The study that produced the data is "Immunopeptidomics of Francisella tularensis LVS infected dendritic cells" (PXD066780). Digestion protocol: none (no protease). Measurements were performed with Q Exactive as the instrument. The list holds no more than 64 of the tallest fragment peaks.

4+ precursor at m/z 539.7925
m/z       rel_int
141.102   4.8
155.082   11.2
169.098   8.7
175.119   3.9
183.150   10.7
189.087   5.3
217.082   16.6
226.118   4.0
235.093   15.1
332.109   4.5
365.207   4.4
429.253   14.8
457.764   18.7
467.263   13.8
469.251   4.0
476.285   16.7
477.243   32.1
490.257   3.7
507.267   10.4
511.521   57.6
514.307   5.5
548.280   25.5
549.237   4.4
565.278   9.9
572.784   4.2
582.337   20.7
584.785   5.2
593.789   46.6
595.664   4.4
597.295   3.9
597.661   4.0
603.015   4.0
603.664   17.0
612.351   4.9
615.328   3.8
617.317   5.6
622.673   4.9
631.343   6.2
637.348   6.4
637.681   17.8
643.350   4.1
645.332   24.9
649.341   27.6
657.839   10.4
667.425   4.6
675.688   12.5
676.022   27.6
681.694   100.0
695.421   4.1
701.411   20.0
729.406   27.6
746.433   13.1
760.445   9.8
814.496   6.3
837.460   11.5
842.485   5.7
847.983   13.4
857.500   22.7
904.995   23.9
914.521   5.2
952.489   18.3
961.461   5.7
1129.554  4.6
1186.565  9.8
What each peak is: 235.093 y2 | 961.461 y8 | 1129.554 y10 | 565.278 y10 2+ | 1186.565 y11 | 593.789 y11 2+ | 657.839 y12 2+ | 649.341 y17 3+ | 681.694 y18 3+ | 511.521 y18 4+ | 695.421 b6 | 842.485 b7 | 514.307 b9 2+ | 603.015 b16 3+ | 217.082 y2-H2O | 332.109 y3-H2O | 584.785 y11-H2O 2+ | 183.150 a2 | 667.425 a6 | 814.496 a7 | 226.118 internal GPA | 582.337 internal PLRSQ | 612.351 internal PRETK | 729.406 internal PLRSQF
Match: LPLRSQFKGPAPRETKDTD [confident, 99%]
Modifications: none | Chemical formula: C94H154N28O30 | Intensity explained: 47% | Neutral mass: 2155.141 Da | Order not shown by the fragments: L3-Q6, P10-A11, P12-K16, T18-D19